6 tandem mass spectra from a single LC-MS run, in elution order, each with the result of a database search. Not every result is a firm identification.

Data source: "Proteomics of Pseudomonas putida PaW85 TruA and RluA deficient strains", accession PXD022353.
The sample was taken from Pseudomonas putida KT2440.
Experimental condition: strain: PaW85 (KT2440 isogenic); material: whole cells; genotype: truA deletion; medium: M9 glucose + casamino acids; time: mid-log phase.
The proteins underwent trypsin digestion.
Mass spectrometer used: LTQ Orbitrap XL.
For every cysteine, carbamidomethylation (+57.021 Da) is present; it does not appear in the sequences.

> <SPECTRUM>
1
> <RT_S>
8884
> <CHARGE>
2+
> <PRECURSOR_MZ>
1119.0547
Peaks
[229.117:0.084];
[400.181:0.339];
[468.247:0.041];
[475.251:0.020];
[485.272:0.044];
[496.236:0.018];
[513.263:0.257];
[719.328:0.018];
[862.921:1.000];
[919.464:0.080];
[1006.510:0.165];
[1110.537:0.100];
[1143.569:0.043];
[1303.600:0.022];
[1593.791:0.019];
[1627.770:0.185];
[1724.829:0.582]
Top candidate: DLGNLPPNLCHPSYLAEQAK, probability 65%; else DLGNLPPNICHPSYLAEQAK, probability 20%
Mass alone cannot separate the I and L versions.
Peak identities for the leading candidate:
229.117 b2
400.181 b4
475.251 y4
485.272 a5
496.236 b5-NH3
513.263 b5
719.328 internal-PPNLCH
862.921 y15^2+
919.464 y16^2+
1006.510 y9
1110.537 precursor-NH3^2+
1143.569 y10
1303.600 y11
1627.770 y14
1724.829 y15

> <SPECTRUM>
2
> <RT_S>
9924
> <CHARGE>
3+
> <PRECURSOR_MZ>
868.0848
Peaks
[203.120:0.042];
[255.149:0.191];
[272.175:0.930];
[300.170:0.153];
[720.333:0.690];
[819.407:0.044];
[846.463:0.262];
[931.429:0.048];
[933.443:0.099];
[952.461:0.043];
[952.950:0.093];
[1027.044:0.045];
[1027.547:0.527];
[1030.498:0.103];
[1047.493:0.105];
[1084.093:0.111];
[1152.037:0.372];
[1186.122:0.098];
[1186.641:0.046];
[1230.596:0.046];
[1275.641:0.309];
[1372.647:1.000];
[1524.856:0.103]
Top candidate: WIDQGVGCSKVPDINNVGLMEDR, probability 90%
Peak identities:
272.175 a2
300.170 b2
720.333 y6
819.407 y7
933.443 y8
952.461 y17^2+
1030.498 y19^2+
1047.493 y9
1152.037 y21^2+
1230.596 b11
1372.647 y12

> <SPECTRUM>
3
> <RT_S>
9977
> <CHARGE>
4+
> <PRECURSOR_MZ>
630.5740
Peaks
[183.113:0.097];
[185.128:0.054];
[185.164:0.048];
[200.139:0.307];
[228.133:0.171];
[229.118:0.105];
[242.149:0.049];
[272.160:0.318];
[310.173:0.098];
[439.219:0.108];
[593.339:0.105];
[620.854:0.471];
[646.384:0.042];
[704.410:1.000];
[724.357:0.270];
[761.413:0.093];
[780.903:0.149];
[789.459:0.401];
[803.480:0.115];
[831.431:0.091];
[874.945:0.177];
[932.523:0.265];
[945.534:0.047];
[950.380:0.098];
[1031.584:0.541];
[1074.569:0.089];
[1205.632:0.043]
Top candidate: TGLVAGSGGASTLNQMEALDTLREK, probability 90%
Peak identities:
228.133 internal-VAG
272.160 b3
646.384 y5
724.357 y12^2+
761.413 y6
780.903 y13^2+
831.431 y14^2+
874.945 y15^2+
945.534 y8
1074.569 y9
1205.632 y10

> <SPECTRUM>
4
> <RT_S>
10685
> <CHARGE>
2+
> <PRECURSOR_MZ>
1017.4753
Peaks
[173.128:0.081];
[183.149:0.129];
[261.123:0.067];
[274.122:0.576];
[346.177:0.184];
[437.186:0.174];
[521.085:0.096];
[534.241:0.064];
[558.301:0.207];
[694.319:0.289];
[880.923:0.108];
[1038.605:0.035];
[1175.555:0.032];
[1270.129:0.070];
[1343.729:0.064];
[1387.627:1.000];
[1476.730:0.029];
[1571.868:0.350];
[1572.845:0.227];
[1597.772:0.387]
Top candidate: ICYPIPDTLCNEPWQK, probability 90%
Peak identities:
261.123 internal-YP
274.122 b2
437.186 b3
534.241 b4
558.301 y4
694.319 y11^2+
880.923 y14^2+
1175.555 y9
1387.627 y11
1597.772 y13

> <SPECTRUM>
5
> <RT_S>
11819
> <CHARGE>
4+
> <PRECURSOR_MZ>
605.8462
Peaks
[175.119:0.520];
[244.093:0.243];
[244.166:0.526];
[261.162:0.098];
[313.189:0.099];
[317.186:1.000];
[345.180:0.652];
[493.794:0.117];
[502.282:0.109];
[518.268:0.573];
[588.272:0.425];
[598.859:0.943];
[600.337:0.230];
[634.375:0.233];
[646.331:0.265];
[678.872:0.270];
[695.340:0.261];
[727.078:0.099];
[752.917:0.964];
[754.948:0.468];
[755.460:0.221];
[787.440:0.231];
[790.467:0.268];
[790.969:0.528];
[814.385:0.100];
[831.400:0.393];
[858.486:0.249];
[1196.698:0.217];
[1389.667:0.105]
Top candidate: GVSAGDQLIAGALAPIKAGNSLQLR, probability 90%
Peak identities:
175.119 y1
244.093 internal-AGD
313.189 internal-IAGA
493.794 y9^2+
598.859 y11^2+
634.375 y12^2+
754.948 y15^2+
787.440 y7
790.467 y16^2+
858.486 y8
1196.698 y11

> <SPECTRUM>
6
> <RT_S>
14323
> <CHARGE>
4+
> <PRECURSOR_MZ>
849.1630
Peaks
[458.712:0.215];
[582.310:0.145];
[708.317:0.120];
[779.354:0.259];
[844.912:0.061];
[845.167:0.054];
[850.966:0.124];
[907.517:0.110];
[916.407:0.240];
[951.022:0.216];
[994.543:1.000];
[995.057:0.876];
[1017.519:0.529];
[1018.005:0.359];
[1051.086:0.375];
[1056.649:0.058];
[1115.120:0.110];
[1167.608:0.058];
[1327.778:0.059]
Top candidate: ARHEVVATLADIEHSLFDEGSTVHALMCER, probability 60%
Peak identities:
458.712 y7^2+
582.310 b11^2+
708.317 y5
779.354 y6
844.912 precursor-NH3^4+
845.167 precursor-NH3^4+ M+1
916.407 y7